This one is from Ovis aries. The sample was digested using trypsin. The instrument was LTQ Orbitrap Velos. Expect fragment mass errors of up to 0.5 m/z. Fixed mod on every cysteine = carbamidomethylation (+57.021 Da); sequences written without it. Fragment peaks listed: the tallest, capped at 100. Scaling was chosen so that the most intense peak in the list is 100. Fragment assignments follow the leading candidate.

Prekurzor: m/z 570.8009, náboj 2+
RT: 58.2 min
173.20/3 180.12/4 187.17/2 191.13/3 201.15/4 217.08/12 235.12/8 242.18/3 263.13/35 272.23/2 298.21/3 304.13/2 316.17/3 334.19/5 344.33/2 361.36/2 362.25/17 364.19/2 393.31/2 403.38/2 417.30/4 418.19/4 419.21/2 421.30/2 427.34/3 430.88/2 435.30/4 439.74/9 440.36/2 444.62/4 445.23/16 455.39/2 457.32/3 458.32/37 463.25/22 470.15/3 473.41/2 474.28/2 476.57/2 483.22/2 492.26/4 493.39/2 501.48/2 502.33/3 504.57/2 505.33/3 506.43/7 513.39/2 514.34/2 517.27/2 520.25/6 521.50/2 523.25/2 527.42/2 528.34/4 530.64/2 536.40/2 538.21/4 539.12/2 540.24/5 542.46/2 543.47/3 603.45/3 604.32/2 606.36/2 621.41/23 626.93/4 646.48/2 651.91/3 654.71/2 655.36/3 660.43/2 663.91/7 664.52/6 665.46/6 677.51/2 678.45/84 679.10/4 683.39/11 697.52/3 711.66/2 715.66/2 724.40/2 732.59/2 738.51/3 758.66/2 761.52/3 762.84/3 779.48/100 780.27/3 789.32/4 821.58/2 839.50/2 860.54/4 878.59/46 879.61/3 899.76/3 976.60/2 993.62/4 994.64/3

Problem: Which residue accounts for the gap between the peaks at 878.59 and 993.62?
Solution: Between the peaks lies a gap of 115.03, matching aspartate (D), for which the residue mass is 115.03.

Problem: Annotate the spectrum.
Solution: 361.36 (y3); 458.32 (y4); 621.41 (y5); 678.45 (y6); 779.48 (y7); 878.59 (y8); 439.74 (y8++); 993.62 (y9); 263.13 (b2); 362.25 (b3); 463.25 (b4); 520.25 (b5); 683.39 (b6); 440.36 (y4-H2O); 603.45 (y5-H2O); 761.52 (y7-H2O); 860.54 (y8-H2O); 445.23 (b4-H2O); 502.33 (b5-H2O); 235.12 (a2); 334.19 (a3); 435.30 (a4); 655.36 (a6); 879.61 (y8 isotope)

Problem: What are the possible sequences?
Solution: FDVTGYPTIK - very high, 99%